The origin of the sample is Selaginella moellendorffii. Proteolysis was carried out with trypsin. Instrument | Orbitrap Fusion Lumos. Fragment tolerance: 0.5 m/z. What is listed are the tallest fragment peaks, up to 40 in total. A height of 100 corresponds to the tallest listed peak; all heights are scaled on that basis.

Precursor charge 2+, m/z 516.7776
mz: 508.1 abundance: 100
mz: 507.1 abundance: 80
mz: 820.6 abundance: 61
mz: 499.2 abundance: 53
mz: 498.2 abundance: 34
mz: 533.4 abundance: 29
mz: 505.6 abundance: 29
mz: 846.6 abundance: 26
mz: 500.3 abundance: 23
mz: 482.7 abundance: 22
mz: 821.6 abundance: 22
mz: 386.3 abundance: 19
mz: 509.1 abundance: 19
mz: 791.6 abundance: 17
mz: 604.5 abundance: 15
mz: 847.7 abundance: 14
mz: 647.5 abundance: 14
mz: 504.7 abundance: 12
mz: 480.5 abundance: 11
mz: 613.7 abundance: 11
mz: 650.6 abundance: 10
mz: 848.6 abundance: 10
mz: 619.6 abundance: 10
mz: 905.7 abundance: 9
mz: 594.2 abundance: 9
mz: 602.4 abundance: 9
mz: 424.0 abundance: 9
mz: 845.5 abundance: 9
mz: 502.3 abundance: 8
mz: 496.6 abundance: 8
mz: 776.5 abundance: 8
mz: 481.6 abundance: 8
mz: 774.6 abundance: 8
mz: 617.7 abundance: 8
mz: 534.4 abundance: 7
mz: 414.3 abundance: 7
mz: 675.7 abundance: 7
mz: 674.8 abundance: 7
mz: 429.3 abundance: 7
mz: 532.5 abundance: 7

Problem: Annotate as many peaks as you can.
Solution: y3 386.3, b4 429.3, precursor-H2O++ 508.1, y4 533.4, y4 iso1 534.4, y5 604.5, b6 647.5, y7 820.6, y7 iso1 821.6

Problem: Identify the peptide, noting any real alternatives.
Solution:
1. VLSEAFPNR, 99%

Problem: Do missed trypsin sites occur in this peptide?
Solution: There are none.